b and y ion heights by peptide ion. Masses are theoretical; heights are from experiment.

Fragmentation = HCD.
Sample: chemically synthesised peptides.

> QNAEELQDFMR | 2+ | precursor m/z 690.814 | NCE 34
Masse 175.119 Int. 10000 y1;
Masse 243.109 Int. 2047 b2;
Masse 306.159 Int. 2014 y2;
Masse 314.146 Int. 1234 b3;
Masse 453.228 Int. 8291 y3;
Masse 568.255 Int. 5864 y4;
Masse 696.313 Int. 5820 y5;
Masse 809.397 Int. 9629 y6;
Masse 938.440 Int. 9082 y7;
Masse 1067.483 Int. 5645 y8;
Masse 1138.520 Int. 8496 y9;
Masse 1252.563 Int. 1652 y10

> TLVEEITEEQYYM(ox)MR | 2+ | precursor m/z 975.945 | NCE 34
Masse 175.119 Int. 8799 y1;
Masse 215.139 Int. 10000 b2;
Masse 306.159 Int. 1440 y2;
Masse 314.207 Int. 3018 b3;
Masse 443.250 Int. 1990 b4;
Masse 453.195 Int. 844 y3;
Masse 572.293 Int. 2262 b5;
Masse 616.258 Int. 1641 y4;
Masse 779.321 Int. 1459 y5;
Masse 907.380 Int. 1311 y6;
Masse 1036.423 Int. 2275 y7;
Masse 1165.465 Int. 1906 y8;
Masse 1266.513 Int. 4006 y9;
Masse 1379.597 Int. 1439 y10;
Masse 1637.682 Int. 598 y12;
Masse 1736.751 Int. 712 y13

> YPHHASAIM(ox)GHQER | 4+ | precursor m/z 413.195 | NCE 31
Masse 175.119 Int. 4099 y1;
Masse 261.123 Int. 1300 b2;
Masse 268.124 Int. 900 b4 2+;
Masse 285.143 Int. 2900 y4 2+;
Masse 303.643 Int. 300 b5 2+;
Masse 304.162 Int. 1400 y2;
Masse 313.654 Int. 1500 y5 2+;
Masse 347.159 Int. 300 b6 2+;
Masse 382.677 Int. 300 b7 2+;
Masse 387.172 Int. 3401 y6 2+;
Masse 398.182 Int. 1200 b3;
Masse 418.200 Int. 3501 y11 3+;
Masse 432.220 Int. 5898 y3;
Masse 443.714 Int. 2600 y7 2+;
Masse 463.886 Int. 8501 y12 3+;
Masse 479.232 Int. 2200 y8 2+;
Masse 496.237 Int. 6001 y13 3+;
Masse 522.748 Int. 2800 y9 2+;
Masse 535.241 Int. 900 b4;
Masse 558.267 Int. 4399 y10 2+;
Masse 569.279 Int. 2300 y4;
Masse 626.300 Int. 10000 y5;
Masse 626.796 Int. 9800 y11 2+;
Masse 695.326 Int. 900 y12 2+;
Masse 773.336 Int. 3799 y6;
Masse 886.420 Int. 700 y7;
Masse 1044.489 Int. 1801 y9;
Masse 1115.526 Int. 900 y10

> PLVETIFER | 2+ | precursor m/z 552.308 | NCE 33
Masse 175.119 Int. 2190 y1;
Masse 211.144 Int. 5308 b2;
Masse 304.162 Int. 172 y2;
Masse 310.213 Int. 915 b3;
Masse 439.255 Int. 326 b4;
Masse 451.230 Int. 829 y3;
Masse 503.782 Int. 228 y8 2+;
Masse 540.303 Int. 88 b5;
Masse 564.314 Int. 699 y4;
Masse 665.362 Int. 2927 y5;
Masse 794.404 Int. 5674 y6;
Masse 893.473 Int. 10000 y7;
Masse 1006.557 Int. 3875 y8

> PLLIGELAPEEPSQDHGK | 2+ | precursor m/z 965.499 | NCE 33
Masse 147.113 Int. 283 y1;
Masse 204.134 Int. 182 y2;
Masse 211.144 Int. 6240 b2;
Masse 324.228 Int. 5991 b3;
Masse 341.193 Int. 1489 y3;
Masse 437.312 Int. 1144 b4;
Masse 456.220 Int. 497 y4;
Masse 584.279 Int. 201 y5;
Masse 623.376 Int. 1755 b6;
Masse 671.311 Int. 466 y6;
Masse 736.460 Int. 925 b7;
Masse 768.363 Int. 4565 y7;
Masse 807.497 Int. 435 b8;
Masse 860.431 Int. 186 y16 2+;
Masse 897.406 Int. 878 y8;
Masse 1026.449 Int. 456 y9;
Masse 1123.501 Int. 10000 y10;
Masse 1194.539 Int. 3250 y11;
Masse 1307.623 Int. 1541 y12;
Masse 1436.665 Int. 707 y13;
Masse 1493.687 Int. 3711 y14;
Masse 1606.771 Int. 1171 y15

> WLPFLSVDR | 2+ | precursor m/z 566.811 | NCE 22
Masse 175.119 Int. 200 y1;
Masse 300.171 Int. 3201 b2;
Masse 417.229 Int. 10000 y7 2+;
Masse 473.771 Int. 300 y8 2+;
Masse 476.246 Int. 300 y4;
Masse 589.330 Int. 400 y5;
Masse 657.376 Int. 100 b5;
Masse 736.399 Int. 200 y6;
Masse 833.452 Int. 8198 y7

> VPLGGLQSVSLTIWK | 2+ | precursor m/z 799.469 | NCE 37
Masse 147.113 Int. 2800 y1;
Masse 197.128 Int. 6699 b2;
Masse 310.213 Int. 1000 b3;
Masse 333.192 Int. 10000 y2;
Masse 367.234 Int. 1300 b4;
Masse 424.255 Int. 1200 b5;
Masse 446.276 Int. 1801 y3;
Masse 537.340 Int. 700 b6;
Masse 547.324 Int. 2300 y4;
Masse 660.408 Int. 1200 y5;
Masse 665.398 Int. 1100 b7;
Masse 747.440 Int. 2500 y6;
Masse 749.935 Int. 900 y14 2+;
Masse 752.430 Int. 1700 b8;
Masse 846.508 Int. 1000 y7;
Masse 851.499 Int. 800 b9;
Masse 933.540 Int. 2900 y8;
Masse 938.531 Int. 1700 b10;
Masse 1061.599 Int. 1600 y9;
Masse 1174.683 Int. 500 y10;
Masse 1231.704 Int. 700 y11;
Masse 1288.726 Int. 2600 y12;
Masse 1401.810 Int. 1500 y13

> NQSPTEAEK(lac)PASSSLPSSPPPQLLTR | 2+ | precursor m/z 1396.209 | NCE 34
Masse 175.119 Int. 1157 y1;
Masse 243.109 Int. 1517 b2;
Masse 330.141 Int. 1129 b3;
Masse 824.499 Int. 2058 y7;
Masse 921.552 Int. 10000 y8;
Masse 1008.584 Int. 1707 y9;
Masse 1057.480 Int. 1144 b9;
Masse 1192.668 Int. 9907 y11;
Masse 1392.785 Int. 953 y13;
Masse 1479.817 Int. 1434 y14;
Masse 1566.849 Int. 1186 y15;
Masse 1734.938 Int. 8218 y17;
Masse 1935.055 Int. 1367 y18